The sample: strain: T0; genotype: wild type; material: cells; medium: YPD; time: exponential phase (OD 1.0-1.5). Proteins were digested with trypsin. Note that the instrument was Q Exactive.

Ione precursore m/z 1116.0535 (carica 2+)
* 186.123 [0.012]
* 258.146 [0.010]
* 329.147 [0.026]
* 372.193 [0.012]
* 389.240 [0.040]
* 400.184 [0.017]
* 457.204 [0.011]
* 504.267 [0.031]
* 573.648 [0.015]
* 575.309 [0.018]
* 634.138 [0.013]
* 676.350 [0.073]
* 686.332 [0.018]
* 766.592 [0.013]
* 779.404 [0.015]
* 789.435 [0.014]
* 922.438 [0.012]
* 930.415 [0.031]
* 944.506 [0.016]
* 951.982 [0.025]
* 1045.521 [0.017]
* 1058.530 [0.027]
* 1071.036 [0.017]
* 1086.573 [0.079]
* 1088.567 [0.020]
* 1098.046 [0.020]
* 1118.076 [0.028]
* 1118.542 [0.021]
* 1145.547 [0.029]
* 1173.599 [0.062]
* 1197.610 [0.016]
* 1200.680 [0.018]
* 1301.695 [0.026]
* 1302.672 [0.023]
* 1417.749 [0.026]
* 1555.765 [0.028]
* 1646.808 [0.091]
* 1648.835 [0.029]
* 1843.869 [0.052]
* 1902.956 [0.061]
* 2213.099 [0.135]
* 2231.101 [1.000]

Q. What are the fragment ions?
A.
- 389.240: y3
- 504.267: y4
- 575.309: y5
- 676.350: y6
- 789.435: y7
- 1086.573: y10
- 1173.599: y11
- 1301.695: y12
- 1646.808: y15
- 1902.956: y18
- 951.982: y18^2
- 329.147: b4
- 400.184: b5
- 457.204: b6
- 930.415: b10
- 1058.530: b11
- 1145.547: b12
- 686.332: b14^2
- 1555.765: b16
- 258.146: y2-18
- 186.123: a3
- 2231.101: parent

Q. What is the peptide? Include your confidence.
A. AAADAGKTEDKSPEAITADLEK
Confidence in the match: firm
Next best: -